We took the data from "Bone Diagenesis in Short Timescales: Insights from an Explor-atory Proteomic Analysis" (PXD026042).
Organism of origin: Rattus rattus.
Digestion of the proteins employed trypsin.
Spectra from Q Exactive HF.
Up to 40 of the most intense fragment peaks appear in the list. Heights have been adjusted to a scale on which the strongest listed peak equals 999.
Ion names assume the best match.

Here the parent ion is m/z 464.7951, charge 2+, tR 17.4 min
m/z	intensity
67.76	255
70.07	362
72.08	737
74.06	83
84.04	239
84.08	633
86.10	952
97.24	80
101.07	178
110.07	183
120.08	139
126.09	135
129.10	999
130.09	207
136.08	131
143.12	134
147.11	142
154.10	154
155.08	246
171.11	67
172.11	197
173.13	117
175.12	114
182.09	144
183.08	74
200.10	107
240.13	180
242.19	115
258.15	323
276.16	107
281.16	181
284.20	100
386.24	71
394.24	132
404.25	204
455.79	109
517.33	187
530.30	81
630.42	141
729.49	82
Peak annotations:
147.11: y1
276.16: y2
404.25: y3
517.33: y4
630.42: y5
729.49: y6
200.10: b2
129.10: y1-H2O
130.09: y1-NH3
258.15: y2-H2O
386.24: y3-H2O
182.09: b2-H2O
183.08: b2-NH3
281.16: b3-H2O
394.24: b4-H2O
101.07: a1
172.11: a2
455.79: parent-H2O++
143.12: internal AV-CO
171.11: internal AV
242.19: internal LK
284.20: internal AVL
72.08: imm(V)
84.04: imm(E-H2O)
84.08: imm(K-NH3)
86.10: imm(L/I)
Top candidate: QAVLLKEK
Estimated probability: 0.99
Also possible: n/a
Modifications: none
Calculated mass: 927.5753 Da
Backbone bonds with an ion: 6 of 7
Protein match: Complement component C9 (C9, Q62930)
Position in protein: 444-451
Order not shown by the fragments: Q1-A2